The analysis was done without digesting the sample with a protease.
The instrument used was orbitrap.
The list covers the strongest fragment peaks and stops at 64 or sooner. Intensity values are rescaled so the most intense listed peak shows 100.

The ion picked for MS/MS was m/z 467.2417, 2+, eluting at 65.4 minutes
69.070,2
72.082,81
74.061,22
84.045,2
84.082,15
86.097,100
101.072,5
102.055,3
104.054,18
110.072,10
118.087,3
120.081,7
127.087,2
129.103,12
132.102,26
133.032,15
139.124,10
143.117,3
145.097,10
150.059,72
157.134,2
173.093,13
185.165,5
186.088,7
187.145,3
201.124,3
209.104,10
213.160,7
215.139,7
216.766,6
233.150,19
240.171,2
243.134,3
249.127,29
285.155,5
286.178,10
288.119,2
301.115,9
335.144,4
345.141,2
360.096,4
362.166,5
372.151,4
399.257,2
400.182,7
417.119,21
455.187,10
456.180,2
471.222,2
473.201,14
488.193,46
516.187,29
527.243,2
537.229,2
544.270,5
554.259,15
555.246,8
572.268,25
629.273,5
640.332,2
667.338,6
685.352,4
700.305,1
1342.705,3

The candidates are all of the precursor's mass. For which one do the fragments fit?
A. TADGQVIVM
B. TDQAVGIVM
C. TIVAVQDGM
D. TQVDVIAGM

Answer: A, TADGQVIVM. Count the b and y ions that match: 8 for A, 5 for B, 2 for C and 1 for D.

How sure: 0.99
Fragment ions:
immonium V	72.082
a1	74.061
immonium Q-NH3	84.045
immonium L/I	86.097
immonium Q	101.072
immonium M	104.054
a2	145.097
y1	150.059
b2	173.093
internal VI-CO	185.165
internal GQ	186.088
internal VI	213.160
y2	249.127
internal GQV	285.155
b3	288.119
internal DGQ	301.115
b4	345.141
internal ADGQ	372.151
internal DGQV	400.182
b5-H2O	455.187
b5	473.201
a6	544.270
b6-H2O	554.259
b6-NH3	555.246
b6	572.268
b7-H2O	667.338
b7	685.352